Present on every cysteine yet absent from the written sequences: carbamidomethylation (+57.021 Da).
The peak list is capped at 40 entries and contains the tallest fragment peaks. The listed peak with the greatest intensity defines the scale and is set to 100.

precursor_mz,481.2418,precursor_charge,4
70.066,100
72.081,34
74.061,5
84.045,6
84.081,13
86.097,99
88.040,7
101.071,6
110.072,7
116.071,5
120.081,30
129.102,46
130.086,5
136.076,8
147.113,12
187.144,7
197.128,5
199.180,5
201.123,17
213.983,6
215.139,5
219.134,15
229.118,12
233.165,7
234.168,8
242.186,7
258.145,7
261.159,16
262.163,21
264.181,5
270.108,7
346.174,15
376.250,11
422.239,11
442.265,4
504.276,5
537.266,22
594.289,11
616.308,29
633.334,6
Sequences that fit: {"LKEALDYHFNPGDFQK": "90%"}
Theoretical neutral mass: 1920.9370 Da | Precursor mass error: +0.6 ppm | Share of listed intensity explained: 75% | Backbone bonds with an ion: 7 of 15 | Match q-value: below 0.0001 | Protein match: Endoplasmic reticulum protein (CNAG_02891, J9VQ22) | Neutral mass: 1920.938 Da | Residues whose order the peaks leave open: L1-K2, E3-A4, L5-N10, F14-Q15
Interpreted peaks:
70.066	Imm-P
74.061	y1(2+)
84.045	Imm-E-H2O
84.081	Imm-K-NH3
86.097	Imm-L/I
88.040	Imm-D
101.071	Imm-Q
110.072	Imm-H
120.081	Imm-F
129.102	y1-H2O
130.086	y1-NH3
136.076	Imm-Y
147.113	y1
201.123	int(LD-CO)
229.118	int(LD)
242.186	b2
258.145	y2-NH3
270.108	int(PGD)
346.174	y6(2+)
422.239	y3
442.265	b4
537.266	y4
594.289	y5
616.308	b10(2+)

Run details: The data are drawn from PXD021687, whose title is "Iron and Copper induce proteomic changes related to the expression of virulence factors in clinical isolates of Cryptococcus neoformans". The sample was taken from Cryptococcus neoformans VNI. Enzymatic digestion was performed using trypsin. The spectra were recorded on Q Exactive HF.